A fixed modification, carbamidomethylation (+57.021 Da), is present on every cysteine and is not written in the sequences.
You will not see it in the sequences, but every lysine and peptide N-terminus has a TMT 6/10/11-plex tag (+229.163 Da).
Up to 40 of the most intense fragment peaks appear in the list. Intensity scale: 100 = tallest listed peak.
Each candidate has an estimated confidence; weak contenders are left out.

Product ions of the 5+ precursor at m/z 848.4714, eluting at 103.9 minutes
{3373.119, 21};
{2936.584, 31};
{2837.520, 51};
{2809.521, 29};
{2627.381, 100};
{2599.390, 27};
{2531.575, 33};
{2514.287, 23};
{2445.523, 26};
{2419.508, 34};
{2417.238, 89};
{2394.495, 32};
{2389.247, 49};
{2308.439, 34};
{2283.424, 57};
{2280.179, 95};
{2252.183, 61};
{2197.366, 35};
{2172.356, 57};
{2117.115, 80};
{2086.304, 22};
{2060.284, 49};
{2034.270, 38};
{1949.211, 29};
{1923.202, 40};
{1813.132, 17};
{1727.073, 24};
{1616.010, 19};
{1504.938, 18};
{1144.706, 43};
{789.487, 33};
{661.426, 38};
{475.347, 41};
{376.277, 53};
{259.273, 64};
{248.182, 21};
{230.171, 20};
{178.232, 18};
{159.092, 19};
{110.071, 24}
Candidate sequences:
1. SKEIIDQTSHYGANNYHPLPIVISEALGAWVK, 0.90
PTMs: only the fixed ones
Chemical formula: C186[13C]12H308N45[15N]3O54
Monoisotopic mass: 4237.3144 Da
Precursor error: +1.5 ppm
Bonds covered: 12 of 31
Source protein: Ornithine aminotransferase (rocD, P38021)
Residues: 7-38
Assigned peaks: 110.071 (imm H), 159.092 (imm W), 230.171 (whole tag), 376.277 (y1), 475.347 (y2), 661.426 (y3), 789.487 (y5), 1144.706 (b6), 2117.115 (b15), 2252.183 (a16), 2280.179 (b16), 2389.247 (a17), 2417.238 (b17), 2514.287 (b18), 2599.390 (a19), 2627.381 (b19), 2809.521 (a21), 2837.520 (b21), 2936.584 (b22)

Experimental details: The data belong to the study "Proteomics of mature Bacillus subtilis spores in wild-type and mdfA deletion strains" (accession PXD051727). Origin (species): Bacillus subtilis PY79. Sample conditions: strain: PY79; material: mature spores; extract: high pH reversed-phase peptide fraction; fraction: 7. Proteins were proteolysed with trypsin. The experiment used Orbitrap Fusion as its mass spectrometer.